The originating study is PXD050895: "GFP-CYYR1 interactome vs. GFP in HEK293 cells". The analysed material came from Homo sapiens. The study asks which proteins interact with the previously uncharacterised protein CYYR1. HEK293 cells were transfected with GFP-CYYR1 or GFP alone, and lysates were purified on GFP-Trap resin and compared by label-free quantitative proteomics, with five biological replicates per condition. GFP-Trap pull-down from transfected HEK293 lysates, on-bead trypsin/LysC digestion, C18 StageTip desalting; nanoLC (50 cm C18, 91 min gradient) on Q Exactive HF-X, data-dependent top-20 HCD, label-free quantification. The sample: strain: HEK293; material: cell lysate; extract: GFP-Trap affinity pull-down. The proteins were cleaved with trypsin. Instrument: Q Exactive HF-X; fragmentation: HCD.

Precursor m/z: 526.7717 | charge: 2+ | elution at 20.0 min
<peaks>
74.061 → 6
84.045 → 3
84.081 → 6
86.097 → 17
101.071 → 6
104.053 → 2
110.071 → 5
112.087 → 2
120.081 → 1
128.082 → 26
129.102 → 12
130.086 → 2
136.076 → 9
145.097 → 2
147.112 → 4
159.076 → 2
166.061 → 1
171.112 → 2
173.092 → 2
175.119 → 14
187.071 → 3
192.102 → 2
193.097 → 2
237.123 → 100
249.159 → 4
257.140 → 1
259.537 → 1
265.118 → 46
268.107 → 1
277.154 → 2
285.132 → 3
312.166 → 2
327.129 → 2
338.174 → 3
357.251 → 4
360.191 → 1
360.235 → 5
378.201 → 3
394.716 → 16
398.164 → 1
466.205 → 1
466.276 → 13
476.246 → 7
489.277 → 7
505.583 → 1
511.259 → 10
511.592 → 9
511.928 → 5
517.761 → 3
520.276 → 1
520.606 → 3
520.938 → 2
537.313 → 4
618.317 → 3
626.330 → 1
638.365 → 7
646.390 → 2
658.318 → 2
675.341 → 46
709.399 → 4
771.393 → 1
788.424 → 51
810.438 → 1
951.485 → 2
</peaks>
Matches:
* TYLGEEGKR (99%)
Bond coverage: 7 of 8; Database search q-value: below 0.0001; Protein: N-terminal Xaa-Pro-Lys N-methyltransferase 1 (NTMT1, Q9BV86); Species: Homo sapiens; Precursor neutral mass: 1051.529 Da
Fragment annotation: 175.119 (y1); 360.235 (y3); 489.277 (y4); 618.317 (y5); 675.341 (y6); 338.174 (y6(2+)); 788.424 (y7); 394.716 (y7(2+)); 951.485 (y8); 476.246 (y8(2+)); 265.118 (b2); 378.201 (b3); 658.318 (y6-17); 771.393 (y7-17); 360.191 (b3-18); 74.061 (a1); 237.123 (a2); 517.761 (p-18(2+)); 159.076 (internal GE-28); 171.112 (internal LG); 187.071 (internal GE); 249.159 (internal YL-28); 277.154 (internal YL); 84.045 (immonium E-18); 84.081 (immonium K-17); 86.097 (immonium L/I); 112.087 (immonium R-17); 136.076 (immonium Y)